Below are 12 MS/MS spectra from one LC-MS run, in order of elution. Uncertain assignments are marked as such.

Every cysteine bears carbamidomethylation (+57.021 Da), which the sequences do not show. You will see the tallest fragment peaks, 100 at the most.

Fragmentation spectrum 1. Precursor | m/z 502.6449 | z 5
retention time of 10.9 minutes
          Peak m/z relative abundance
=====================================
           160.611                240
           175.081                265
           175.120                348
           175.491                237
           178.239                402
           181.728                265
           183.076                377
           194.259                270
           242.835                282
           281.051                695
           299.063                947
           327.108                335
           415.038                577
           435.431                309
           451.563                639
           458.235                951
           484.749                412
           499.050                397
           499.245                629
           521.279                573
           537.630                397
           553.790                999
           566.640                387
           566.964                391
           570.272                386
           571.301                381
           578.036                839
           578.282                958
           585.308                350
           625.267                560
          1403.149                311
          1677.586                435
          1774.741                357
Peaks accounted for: no assignments
First choice: no reliable match
Precursor neutral mass: 2508.188 Da

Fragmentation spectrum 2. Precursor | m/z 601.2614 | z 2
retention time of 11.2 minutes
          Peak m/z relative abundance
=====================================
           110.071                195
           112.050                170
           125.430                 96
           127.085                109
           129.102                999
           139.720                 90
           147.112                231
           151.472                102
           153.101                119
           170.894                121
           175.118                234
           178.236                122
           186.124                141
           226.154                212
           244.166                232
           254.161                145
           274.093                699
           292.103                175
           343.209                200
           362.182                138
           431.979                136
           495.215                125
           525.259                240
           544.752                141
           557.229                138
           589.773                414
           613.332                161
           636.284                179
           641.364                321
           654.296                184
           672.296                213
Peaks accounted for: no assignments
First choice: unidentified
Precursor neutral mass: 1200.508 Da

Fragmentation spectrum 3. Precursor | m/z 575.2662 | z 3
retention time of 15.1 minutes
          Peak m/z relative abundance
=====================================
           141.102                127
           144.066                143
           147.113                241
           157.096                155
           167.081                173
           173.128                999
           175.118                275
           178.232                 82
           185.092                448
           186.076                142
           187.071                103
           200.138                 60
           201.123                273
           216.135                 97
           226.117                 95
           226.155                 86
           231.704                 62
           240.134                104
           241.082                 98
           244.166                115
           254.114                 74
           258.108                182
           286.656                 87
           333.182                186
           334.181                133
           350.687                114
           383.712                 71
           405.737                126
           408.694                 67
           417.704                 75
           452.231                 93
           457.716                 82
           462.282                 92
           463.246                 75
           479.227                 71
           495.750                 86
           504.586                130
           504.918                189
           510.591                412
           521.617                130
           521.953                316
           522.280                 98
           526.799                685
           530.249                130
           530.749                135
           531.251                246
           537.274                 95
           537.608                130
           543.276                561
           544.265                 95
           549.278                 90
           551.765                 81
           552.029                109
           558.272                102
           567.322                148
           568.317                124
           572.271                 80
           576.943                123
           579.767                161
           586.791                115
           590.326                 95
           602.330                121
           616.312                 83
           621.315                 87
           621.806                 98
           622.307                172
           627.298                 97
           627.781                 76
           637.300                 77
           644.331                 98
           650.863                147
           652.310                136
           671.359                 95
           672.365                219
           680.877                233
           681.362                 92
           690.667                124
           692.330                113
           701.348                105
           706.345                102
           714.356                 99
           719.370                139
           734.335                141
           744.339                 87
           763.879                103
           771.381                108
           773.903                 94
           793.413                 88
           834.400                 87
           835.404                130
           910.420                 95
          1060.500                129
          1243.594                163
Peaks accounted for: no assignments
First choice: unknown
Precursor neutral mass: 1722.777 Da

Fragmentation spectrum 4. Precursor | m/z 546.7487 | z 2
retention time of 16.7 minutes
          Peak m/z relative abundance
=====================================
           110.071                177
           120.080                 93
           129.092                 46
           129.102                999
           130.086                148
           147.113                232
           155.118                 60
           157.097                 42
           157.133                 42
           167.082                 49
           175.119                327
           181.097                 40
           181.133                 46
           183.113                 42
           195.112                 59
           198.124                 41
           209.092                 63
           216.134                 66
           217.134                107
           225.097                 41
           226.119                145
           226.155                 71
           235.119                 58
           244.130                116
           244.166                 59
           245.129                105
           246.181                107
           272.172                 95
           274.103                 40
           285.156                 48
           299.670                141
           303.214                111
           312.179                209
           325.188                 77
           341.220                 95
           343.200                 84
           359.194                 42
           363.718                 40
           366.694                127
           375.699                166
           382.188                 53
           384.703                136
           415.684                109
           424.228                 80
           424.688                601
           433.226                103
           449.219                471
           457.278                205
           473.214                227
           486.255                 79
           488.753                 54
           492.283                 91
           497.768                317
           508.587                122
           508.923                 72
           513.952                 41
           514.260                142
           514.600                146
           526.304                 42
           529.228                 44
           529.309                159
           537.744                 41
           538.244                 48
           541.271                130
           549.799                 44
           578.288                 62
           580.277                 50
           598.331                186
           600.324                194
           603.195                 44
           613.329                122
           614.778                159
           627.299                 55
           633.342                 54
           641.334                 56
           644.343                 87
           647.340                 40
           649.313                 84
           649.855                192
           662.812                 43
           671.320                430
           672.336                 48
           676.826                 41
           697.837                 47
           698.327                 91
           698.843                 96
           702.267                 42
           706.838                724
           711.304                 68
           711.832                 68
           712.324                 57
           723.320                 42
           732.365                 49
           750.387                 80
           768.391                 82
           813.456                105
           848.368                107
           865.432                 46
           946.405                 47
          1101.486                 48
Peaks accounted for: 147.113 [y1] | 246.181 [y2] | 457.278 [y4] | 711.304 [y6] | 848.368 [y7] | 424.688 [y7²⁺] | 473.214 [y8²⁺] | 245.129 [b2] | 382.188 [b3] | 129.102 [y1-H2O] | 130.086 [y1-NH3] | 343.200 [y3-NH3] | 526.304 [y5-H3PO4] | 613.329 [y6-H3PO4] | 750.387 [y7-H3PO4] | 375.699 [y7-H3PO4²⁺] | 415.684 [y7-H2O²⁺] | 424.228 [y8-H3PO4²⁺] | 217.134 [a2] | 537.744 [parent-H2O²⁺] | 110.071 [immonium H] | 120.080 [immonium F] | 538.244 [parent-H2O²⁺+i]
First choice: FPHSS(ph)PNVK
Confidence: 75%
Other candidates: FPHS(ph)SPNVK, 10%
The site of the modification is ambiguous.
Precursor neutral mass: 1091.483 Da

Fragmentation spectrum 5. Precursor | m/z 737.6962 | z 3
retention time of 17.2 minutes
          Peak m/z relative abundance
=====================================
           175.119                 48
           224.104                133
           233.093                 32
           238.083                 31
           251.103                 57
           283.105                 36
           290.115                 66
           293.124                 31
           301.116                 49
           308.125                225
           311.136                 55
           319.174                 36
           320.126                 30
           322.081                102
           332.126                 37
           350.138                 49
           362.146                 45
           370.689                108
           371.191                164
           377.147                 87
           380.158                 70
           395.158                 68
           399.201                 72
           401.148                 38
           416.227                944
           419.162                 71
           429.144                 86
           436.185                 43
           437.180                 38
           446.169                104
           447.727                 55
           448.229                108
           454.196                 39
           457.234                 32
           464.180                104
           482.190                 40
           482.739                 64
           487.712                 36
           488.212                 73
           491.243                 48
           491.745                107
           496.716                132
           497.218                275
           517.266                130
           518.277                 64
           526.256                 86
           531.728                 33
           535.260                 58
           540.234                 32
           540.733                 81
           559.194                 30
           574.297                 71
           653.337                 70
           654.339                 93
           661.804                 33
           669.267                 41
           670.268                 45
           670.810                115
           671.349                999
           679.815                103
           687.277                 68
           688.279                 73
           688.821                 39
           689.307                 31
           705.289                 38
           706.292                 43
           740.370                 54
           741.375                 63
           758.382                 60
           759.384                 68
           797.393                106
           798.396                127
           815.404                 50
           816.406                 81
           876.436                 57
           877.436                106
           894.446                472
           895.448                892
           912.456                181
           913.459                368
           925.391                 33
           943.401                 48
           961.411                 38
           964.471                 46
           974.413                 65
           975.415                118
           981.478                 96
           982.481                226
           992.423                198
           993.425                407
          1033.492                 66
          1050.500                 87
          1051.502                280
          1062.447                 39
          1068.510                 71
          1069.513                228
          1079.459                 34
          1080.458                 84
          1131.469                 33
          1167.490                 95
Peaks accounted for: no assignments
First choice: unknown
Precursor neutral mass: 2210.067 Da

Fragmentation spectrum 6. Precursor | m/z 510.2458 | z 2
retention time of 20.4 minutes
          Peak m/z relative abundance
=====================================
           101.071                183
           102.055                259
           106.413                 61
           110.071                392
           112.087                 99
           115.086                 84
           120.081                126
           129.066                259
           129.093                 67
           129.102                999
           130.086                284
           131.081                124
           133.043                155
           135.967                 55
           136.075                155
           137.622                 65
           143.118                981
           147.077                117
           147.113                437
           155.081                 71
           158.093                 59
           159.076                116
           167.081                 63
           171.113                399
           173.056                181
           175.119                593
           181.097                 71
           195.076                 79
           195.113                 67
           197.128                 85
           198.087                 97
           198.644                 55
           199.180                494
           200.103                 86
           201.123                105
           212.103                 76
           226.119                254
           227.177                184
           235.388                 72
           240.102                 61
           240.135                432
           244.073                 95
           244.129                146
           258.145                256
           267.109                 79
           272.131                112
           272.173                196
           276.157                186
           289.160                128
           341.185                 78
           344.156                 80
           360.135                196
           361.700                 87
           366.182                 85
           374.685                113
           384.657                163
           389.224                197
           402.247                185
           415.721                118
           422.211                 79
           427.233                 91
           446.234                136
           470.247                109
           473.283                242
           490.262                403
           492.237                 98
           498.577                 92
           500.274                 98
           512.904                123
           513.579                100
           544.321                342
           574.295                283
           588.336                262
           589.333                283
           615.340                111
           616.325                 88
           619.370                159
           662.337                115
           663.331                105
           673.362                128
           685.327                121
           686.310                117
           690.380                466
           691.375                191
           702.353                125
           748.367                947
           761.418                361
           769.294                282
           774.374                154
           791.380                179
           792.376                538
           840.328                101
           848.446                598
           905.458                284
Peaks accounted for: no assignments
First choice: no confident match
Precursor neutral mass: 1018.477 Da

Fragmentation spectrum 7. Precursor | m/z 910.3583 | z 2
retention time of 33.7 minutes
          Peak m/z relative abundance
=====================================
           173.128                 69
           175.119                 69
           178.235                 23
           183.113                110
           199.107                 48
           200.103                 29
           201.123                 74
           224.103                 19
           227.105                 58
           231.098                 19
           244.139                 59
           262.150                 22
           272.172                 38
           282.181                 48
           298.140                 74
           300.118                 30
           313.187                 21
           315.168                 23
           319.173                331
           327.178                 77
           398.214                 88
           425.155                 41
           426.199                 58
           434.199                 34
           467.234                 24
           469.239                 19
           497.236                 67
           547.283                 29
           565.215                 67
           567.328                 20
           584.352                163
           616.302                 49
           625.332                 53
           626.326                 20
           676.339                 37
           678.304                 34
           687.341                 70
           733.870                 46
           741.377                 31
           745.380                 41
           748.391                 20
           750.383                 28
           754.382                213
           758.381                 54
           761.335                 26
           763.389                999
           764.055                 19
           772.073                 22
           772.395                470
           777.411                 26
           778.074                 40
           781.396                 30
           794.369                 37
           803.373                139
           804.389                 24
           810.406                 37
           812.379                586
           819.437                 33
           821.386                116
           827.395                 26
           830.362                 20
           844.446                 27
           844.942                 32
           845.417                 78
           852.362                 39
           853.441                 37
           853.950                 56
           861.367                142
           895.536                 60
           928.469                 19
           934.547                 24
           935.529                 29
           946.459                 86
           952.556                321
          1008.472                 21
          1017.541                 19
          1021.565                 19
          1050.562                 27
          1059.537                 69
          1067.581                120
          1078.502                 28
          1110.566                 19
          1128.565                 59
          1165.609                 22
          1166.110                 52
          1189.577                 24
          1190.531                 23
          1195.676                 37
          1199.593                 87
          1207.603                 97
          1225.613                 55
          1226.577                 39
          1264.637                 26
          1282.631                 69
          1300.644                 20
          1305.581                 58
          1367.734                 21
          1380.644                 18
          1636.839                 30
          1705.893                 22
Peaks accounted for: no assignments
First choice: none found
Precursor neutral mass: 1818.702 Da

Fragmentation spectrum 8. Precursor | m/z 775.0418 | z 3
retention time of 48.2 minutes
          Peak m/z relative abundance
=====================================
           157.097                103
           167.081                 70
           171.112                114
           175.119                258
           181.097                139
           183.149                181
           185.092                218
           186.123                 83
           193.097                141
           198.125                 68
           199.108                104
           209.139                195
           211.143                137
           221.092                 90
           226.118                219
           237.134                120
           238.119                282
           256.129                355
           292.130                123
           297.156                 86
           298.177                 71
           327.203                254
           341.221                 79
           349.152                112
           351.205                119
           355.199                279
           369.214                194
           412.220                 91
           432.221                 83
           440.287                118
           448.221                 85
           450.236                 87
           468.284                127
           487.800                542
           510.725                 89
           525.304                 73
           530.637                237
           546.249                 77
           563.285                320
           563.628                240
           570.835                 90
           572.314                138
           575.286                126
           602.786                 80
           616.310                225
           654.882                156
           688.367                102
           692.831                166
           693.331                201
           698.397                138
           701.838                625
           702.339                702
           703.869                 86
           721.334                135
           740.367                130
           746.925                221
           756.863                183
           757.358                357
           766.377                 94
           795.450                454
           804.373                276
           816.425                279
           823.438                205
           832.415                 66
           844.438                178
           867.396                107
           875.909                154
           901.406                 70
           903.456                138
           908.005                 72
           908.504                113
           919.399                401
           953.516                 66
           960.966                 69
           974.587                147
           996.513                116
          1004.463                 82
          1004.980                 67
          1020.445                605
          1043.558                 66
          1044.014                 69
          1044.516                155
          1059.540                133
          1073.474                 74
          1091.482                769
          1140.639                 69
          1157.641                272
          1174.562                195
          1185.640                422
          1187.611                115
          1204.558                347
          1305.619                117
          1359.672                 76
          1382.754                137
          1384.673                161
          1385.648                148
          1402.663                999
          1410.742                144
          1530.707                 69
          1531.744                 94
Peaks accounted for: no assignments
First choice: unidentified
Precursor neutral mass: 2322.104 Da

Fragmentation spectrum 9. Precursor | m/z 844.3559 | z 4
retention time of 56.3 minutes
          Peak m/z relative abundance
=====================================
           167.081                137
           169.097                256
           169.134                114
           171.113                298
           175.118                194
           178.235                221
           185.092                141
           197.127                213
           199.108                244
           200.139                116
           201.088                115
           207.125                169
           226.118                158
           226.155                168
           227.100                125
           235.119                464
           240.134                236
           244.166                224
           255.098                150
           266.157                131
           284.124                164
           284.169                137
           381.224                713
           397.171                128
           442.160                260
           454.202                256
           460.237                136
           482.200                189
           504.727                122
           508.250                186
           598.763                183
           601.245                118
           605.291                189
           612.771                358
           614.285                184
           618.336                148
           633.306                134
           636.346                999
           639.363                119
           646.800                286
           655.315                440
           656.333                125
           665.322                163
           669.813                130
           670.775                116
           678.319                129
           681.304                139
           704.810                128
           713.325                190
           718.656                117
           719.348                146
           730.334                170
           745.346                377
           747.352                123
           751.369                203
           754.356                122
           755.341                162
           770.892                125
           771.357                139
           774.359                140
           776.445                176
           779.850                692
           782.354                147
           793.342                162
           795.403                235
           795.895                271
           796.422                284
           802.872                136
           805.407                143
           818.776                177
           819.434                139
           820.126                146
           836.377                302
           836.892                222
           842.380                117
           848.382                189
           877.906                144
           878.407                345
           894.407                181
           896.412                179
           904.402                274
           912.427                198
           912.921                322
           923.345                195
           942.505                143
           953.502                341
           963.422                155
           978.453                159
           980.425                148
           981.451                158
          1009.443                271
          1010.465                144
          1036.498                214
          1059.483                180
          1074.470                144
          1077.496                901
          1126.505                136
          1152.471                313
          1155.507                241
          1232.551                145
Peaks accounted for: 284.169 [y2] | 381.224 [y3] | 636.346 [y6] | 751.369 [y7] | 980.425 [y9] | 1077.496 [y10] | 779.850 [y15²⁺] | 836.377 [y16²⁺] | 199.108 [b2] | 665.322 [b6] | 894.407 [b8] | 504.727 [b9²⁺] | 1155.507 [b10] | 618.336 [y6-H2O] | 848.382 [y8-H2O] | 963.422 [y9-NH3] | 1059.483 [y10-H2O] | 877.906 [y17-H3PO4²⁺] | 397.171 [b4-H2O] | 612.771 [b11-H3PO4²⁺] | 171.113 [a2] | 442.160 [int. PNDD] | 678.319 [int. PSELHN]
First choice: TPSELHNDNFS(ph)LST(ph)IAEGSHPNDDPSAPHK
Confidence: 40%
Other candidates: TPSELHNDNFS(ph)LS(ph)TIAEGSHPNDDPSAPHK, 25%; TPSELHNDNFSLS(ph)T(ph)IAEGSHPNDDPSAPHK, 20%
The site of the modification is ambiguous.
Precursor neutral mass: 3373.394 Da

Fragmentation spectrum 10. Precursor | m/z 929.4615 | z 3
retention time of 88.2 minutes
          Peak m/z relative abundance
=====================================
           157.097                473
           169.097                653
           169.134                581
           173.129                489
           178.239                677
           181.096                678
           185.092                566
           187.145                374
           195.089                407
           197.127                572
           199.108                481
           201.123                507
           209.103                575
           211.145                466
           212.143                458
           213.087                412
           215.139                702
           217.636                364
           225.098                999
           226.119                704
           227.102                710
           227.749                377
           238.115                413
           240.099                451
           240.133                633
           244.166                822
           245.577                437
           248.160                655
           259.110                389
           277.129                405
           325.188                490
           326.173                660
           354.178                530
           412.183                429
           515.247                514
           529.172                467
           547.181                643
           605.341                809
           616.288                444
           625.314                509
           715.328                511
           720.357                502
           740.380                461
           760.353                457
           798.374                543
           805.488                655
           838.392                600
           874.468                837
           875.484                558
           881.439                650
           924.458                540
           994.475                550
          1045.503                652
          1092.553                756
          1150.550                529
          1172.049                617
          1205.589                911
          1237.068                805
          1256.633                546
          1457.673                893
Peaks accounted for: no assignments
First choice: none found
Precursor neutral mass: 2785.363 Da

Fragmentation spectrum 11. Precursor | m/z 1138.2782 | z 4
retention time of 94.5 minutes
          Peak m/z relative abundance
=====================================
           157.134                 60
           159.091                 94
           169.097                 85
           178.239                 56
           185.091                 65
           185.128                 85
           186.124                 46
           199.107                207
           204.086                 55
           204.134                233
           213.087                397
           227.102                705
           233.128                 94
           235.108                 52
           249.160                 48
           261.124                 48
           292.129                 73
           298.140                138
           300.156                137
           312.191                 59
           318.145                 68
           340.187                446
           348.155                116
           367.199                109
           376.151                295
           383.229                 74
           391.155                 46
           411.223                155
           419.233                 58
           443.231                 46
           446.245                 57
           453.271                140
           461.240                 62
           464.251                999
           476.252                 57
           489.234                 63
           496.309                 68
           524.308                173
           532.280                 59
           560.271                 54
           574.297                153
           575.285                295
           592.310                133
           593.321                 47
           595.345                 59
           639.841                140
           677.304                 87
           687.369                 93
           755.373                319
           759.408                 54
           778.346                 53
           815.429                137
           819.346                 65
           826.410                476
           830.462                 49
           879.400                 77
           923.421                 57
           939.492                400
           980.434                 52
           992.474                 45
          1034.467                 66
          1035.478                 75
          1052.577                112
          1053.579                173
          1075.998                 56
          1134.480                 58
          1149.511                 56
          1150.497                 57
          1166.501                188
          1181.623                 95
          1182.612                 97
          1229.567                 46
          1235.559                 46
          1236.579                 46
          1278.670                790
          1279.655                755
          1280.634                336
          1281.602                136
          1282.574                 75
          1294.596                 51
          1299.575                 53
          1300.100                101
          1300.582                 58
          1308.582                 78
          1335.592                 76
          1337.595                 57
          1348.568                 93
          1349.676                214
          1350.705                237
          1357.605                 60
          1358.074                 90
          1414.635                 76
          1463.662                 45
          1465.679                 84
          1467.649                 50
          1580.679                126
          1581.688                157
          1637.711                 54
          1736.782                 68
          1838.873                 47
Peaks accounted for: 204.134 [y2] | 367.199 [y3] | 464.251 [y4] | 592.310 [y5] | 755.373 [y6] | 826.410 [y7] | 939.492 [y8] | 1052.577 [y9] | 1181.623 [y10] | 1278.670 [y11] | 639.841 [y11²⁺] | 185.128 [b2] | 300.156 [b3] | 923.421 [b8] | 1166.501 [b10] | 1465.679 [b12] | 1580.679 [b13] | 1637.711 [b14] | 1736.782 [b15] | 186.124 [y2-H2O] | 575.285 [y5-NH3] | 1075.998 [b19-NH3²⁺] | 1348.568 [b23-NH3²⁺] | 157.134 [a2] | 298.140 [int. APE] | 318.145 [int. PYG] | 340.187 [int. PEI] | 376.151 [int. PDY] | 411.223 [int. IAPE] | 453.271 [int. PEII] | 476.252 [int. IAYQ] | 489.234 [int. PDYI] | 524.308 [int. PEIIA] | 560.271 [int. PDYIA] | 687.369 [int. PEIIAY] | 159.091 [immonium W] | 1581.688 [b13+i]
First choice: IADFGMCKENIWDGVTTKTFCGT(ph)PDYIAPEIIAYQPYGK
Confidence: 45%
Other candidates: IADFGMCKENIWDGVTTKT(ph)FCGTPDYIAPEIIAYQPYGK, 15%; IADFGMCKENIWDGVTT(ph)KTFCGTPDYIAPEIIAYQPYGK, 15%; IADFGMCKENIWDGVT(ph)TKTFCGTPDYIAPEIIAYQPYGK, 10%
The site of the modification is ambiguous.
Precursor neutral mass: 4549.084 Da

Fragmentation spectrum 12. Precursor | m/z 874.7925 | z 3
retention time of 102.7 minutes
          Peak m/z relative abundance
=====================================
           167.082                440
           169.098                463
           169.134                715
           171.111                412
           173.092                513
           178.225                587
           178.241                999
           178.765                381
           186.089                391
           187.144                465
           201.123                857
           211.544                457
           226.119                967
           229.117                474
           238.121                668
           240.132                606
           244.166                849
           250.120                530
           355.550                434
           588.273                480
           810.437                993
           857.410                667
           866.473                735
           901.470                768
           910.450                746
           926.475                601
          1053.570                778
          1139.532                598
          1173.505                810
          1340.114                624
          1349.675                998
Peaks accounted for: no assignments
First choice: unassigned
Precursor neutral mass: 2621.356 Da

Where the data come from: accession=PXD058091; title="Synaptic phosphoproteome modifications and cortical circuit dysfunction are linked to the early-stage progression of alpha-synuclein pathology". The sample was obtained from Mus musculus. Cortex homogenized in ammonium bicarbonate with inhibitors, acetone precipitated, reduced/alkylated (iodoethanol), barocycler trypsin digestion, C18 desalting, PolyMAC phosphopeptide enrichment; nanoLC C18 160-min gradient, Orbitrap Fusion Lumos DDA HCD. Sample conditions: strain: C57; material: sensorimotor cortex homogenate; treatment: alpha-synuclein preformed fibrils; time: 3 months post-injection; extract: phosphopeptide enrichment (PolyMAC). Protein digestion was performed with trypsin. Data were collected with HCD fragmentation on Orbitrap Fusion Lumos.